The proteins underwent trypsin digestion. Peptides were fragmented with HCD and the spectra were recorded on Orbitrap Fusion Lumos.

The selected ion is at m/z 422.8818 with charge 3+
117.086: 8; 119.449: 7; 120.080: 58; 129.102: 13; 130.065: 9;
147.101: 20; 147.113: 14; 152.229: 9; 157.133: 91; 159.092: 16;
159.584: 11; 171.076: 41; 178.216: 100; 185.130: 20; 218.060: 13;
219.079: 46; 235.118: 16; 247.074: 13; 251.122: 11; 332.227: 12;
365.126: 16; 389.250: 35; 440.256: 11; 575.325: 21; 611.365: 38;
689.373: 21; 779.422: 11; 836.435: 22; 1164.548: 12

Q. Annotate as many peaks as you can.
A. y1+ at 147.113 | y2+ at 389.250 | y3+ at 575.325 | y4+ at 689.373 | y5+ at 836.435 | b2+ at 185.130 | y1-H2O+ at 129.102 | a2+ at 157.133 | internal-DM-CO at 219.079 | internal-DM at 247.074 | F immonium at 120.080 | W immonium at 159.092

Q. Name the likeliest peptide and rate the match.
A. ALDMFNWK(gg)K
Match confidence: 0.99

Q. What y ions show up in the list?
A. y1, y2, y3, y4 and y5.

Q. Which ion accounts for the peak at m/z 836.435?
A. At m/z 836.435 the ion is y5+, which denotes the last 5 residues (FNWKK), charge 1+.